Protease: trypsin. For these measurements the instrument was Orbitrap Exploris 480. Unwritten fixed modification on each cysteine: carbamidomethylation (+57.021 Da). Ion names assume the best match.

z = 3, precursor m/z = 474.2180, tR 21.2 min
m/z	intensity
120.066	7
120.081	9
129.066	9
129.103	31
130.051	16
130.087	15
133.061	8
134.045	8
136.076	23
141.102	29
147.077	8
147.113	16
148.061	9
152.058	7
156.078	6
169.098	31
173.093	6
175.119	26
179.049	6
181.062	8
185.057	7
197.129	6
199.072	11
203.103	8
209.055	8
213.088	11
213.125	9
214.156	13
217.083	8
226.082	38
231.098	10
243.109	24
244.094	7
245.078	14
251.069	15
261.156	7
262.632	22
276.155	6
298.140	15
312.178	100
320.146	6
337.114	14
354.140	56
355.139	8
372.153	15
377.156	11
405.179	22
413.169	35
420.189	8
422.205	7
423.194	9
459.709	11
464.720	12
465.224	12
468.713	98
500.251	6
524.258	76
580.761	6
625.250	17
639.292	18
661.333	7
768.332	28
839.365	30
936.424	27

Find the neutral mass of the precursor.
Using (m/z − 1.00728) × 3, the mass is 1419.632 Da.

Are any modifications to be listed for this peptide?
No, there is none to report.

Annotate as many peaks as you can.
ion	m/z
y1	175.119
y2	312.178
y4	524.258
y4++	262.632
y5	639.292
y5++	320.146
y6	768.332
y7	839.365
y7++	420.189
y8	936.424
y8++	468.713
b2	244.094
b3	372.153
y8-H2O++	459.709
b2-H2O	226.082
b3-H2O	354.140
internal-PA-CO	141.102
internal-PA	169.098
internal-DP	213.088
internal-ED-CO	217.083
internal-NQ	243.109
internal-ED	245.078
internal-PAE	298.140
internal-PAED	413.169
internal-PAEDPD	625.250

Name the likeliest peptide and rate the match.
ENQIPAEDPDHR (secure, 99%)

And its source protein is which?
Arginase (AO090003000697, Q2UKS1, Aspergillus oryzae), residues 30 to 41.

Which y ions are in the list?
y1, y2, y4, y5, y6, y7 and y8.